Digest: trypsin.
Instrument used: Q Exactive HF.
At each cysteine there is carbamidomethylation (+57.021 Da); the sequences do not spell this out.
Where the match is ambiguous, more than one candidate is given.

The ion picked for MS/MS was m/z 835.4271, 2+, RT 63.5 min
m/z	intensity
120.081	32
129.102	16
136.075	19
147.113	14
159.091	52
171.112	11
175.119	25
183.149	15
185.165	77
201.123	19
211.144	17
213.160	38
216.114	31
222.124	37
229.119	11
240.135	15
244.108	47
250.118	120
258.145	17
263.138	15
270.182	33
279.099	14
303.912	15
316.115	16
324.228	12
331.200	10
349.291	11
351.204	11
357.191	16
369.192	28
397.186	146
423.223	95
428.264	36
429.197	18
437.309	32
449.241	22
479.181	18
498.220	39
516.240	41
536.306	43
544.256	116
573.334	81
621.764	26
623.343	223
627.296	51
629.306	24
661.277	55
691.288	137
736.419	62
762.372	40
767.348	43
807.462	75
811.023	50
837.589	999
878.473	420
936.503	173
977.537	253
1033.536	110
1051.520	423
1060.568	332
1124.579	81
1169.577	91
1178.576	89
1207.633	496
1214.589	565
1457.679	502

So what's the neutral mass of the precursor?
Take the m/z, subtract 1.00728, multiply what remains by 2, and you get 1668.840 Da.

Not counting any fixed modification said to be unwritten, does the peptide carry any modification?
None to report.

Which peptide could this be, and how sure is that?
  VLGWYDEALSLFEK [0.99]

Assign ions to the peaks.
120.081 -> Imm-F, 129.102 -> y1-H2O, 136.075 -> Imm-Y, 147.113 -> y1, 159.091 -> Imm-W, 185.165 -> a2, 213.160 -> b2, 258.145 -> y2-H2O, 270.182 -> b3, 316.115 -> internal-DEA, 357.191 -> internal-LGW, 423.223 -> y3, 429.197 -> internal-DEAL, 536.306 -> y4, 623.343 -> y5, 736.419 -> y6, 807.462 -> y7, 936.503 -> y8, 1033.536 -> y9-H2O, 1051.520 -> y9, 1214.589 -> y10, 1457.679 -> y12